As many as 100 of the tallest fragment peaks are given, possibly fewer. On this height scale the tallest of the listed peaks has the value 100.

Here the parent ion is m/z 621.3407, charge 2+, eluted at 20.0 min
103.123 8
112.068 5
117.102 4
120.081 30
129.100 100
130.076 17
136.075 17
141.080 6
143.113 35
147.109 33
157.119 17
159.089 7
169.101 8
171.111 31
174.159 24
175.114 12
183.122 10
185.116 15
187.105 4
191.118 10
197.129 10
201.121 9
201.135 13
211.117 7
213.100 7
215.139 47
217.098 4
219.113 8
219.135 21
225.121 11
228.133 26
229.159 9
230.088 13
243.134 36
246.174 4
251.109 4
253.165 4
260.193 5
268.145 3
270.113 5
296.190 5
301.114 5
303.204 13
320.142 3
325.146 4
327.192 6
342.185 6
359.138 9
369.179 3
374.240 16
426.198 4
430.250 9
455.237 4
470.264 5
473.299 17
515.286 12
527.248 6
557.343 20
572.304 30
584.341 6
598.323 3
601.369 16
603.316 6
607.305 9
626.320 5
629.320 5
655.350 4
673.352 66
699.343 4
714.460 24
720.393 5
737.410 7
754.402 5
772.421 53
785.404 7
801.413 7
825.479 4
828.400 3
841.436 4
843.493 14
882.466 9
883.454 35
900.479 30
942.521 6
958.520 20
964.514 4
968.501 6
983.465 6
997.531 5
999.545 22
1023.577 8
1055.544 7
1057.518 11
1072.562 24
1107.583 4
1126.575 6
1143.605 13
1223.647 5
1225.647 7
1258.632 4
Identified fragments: a2 215.139 | b2-18 225.121 | b2 243.134 | y3 303.204 | PDGV internal 369.179 | b4 470.264 | y5 515.286 | y6 572.304 | y7 673.352 | y8 772.421 | y9-18 882.466 | y9-17 883.454 | y9 900.479 | y10 999.545
Match: ELVQVTGPDGVK (high, 99%)
Modifications: none
Chemical formula: C54H92N14O19
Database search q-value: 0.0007
Order not shown by the fragments: E1-L2, P8-D9, G10-K12

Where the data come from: Proteins were subjected to digestion with trypsin.